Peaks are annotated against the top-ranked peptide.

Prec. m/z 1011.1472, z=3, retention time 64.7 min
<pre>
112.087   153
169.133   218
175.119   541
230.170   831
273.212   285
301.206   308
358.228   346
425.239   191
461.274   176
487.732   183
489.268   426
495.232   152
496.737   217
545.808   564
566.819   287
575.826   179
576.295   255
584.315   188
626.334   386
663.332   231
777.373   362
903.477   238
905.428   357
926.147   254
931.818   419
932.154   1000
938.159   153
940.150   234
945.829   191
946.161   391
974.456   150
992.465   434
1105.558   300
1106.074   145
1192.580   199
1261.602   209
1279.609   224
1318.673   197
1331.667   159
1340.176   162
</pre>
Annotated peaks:
y1 175.12
b1 301.21
b2 358.23
b3 489.27
b4 576.30
b5 663.33
b6 777.37
b7 905.43
b8 992.47
b9 1105.56
b10 1192.58
b11 1279.61
y5-H3PO4 626.33
b8-H2O 974.46
b11-H2O 1261.60
a1 273.21
a3 461.27
int PVLD 425.24
Imm-R-NH3 112.09
intact tag 230.17
Candidates:
#1 [TMT6plex]-AGMSSNQSISSPVLDAVPRT[Phospho]PS[Phospho]RER (0.70)
#2 [TMT6plex]-AGMSSNQSISS[Phospho]PVLDAVPRTPS[Phospho]RER (0.20)
#3 [TMT6plex]-AGMSSNQSISS[Phospho]PVLDAVPRT[Phospho]PSRER (0.05)
Organism: Homo sapiens

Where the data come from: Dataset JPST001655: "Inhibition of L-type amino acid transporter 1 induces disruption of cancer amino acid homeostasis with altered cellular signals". Sample: Homo sapiens. Sample details: material: biliary tract cancer cells; strain: KKU-100; time: 30 min; extract: Fe(III)-IMAC phosphopeptide enrichment. The digestion used trypsin. The instrument in this experiment was Q Exactive.